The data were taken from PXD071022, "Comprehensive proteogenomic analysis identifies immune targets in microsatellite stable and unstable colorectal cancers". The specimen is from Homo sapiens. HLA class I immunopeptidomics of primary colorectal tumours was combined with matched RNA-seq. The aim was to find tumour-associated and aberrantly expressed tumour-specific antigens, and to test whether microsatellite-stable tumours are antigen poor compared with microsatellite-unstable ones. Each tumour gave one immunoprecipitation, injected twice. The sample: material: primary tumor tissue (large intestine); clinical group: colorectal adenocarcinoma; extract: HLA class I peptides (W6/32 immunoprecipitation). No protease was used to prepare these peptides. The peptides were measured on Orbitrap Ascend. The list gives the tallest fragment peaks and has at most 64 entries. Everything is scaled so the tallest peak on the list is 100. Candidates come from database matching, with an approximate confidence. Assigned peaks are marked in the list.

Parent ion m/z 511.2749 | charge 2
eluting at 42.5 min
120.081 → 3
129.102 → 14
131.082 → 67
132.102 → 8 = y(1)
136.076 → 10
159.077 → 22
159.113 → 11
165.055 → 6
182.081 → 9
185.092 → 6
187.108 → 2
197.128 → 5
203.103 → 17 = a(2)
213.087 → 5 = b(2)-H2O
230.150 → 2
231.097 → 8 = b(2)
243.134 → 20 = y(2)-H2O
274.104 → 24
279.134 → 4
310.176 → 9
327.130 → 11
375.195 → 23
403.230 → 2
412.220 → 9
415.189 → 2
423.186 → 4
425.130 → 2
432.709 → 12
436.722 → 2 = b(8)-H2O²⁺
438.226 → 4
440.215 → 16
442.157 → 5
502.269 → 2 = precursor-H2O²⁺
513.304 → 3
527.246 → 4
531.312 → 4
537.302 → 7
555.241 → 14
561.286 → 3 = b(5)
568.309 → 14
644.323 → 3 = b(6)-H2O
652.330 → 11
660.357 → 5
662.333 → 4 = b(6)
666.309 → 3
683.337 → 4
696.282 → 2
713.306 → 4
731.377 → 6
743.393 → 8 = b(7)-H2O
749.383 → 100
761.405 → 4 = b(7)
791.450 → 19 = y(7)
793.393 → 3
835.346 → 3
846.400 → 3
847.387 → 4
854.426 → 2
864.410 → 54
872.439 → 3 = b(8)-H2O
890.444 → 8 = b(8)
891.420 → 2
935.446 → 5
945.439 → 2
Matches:
1. TETKTTVEL (confidence 0.99)
Mods: none
Calculated monoisotopic mass: 1020.5339 Da
Backbone bonds with an ion: 5 of 8
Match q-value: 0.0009
From protein: Amyloid-beta precursor protein (APP, P05067)
Location: 598-606
Measured neutral mass: 1020.535 Da
Order taken from the database: T1-E2, T3-T5
Likely interfering peptide: SADPDNLKY (2+, m/z 511.74): 159.077 -> b(2); 182.081 -> y(1); 274.104 -> b(3); 310.176 -> y(2); 537.302 -> y(4); 652.330 -> y(5); 713.306 -> b(7); 749.383 -> y(6); 864.410 -> y(7); 935.446 -> y(8)